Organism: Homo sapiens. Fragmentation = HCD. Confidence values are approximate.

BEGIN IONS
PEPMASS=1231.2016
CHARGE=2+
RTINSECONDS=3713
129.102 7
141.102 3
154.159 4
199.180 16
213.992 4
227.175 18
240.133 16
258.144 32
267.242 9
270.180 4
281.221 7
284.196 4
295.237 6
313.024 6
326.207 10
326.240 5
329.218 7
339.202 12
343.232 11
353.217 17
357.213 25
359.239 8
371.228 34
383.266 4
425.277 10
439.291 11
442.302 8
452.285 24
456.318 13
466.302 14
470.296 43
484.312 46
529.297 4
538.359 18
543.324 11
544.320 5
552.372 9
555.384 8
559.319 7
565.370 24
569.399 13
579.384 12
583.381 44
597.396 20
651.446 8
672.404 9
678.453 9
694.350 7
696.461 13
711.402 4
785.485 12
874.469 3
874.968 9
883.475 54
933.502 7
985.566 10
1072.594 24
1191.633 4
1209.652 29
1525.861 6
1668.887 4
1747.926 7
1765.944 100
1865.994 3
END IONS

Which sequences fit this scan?
IILSGLVPGSTTLHSAEILAEIAR
Chance of being right: 99%
Alternatives: n/a

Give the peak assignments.
a2+ 199.180; b2+ 227.175; internal LSG-H2O 240.133; internal LSG 258.144; internal GLV 270.180; internal SGLV 357.213; y3+ 359.239; internal ILSG 371.228; a5+ 456.318; b5-H2O+ 466.302; b5+ 484.312; y5+ 559.319; a6+ 569.399; b6-H2O+ 579.384; b6+ 597.396; y6+ 672.404; b7-H2O+ 678.453; b7+ 696.461; y7+ 785.485; y17-H2O++ 874.469; y17-NH3++ 874.968; y17++ 883.475; y9+ 985.566; y10+ 1072.594; y11+ 1209.652; y16+ 1668.887; y17-H2O+ 1747.926; y17+ 1765.944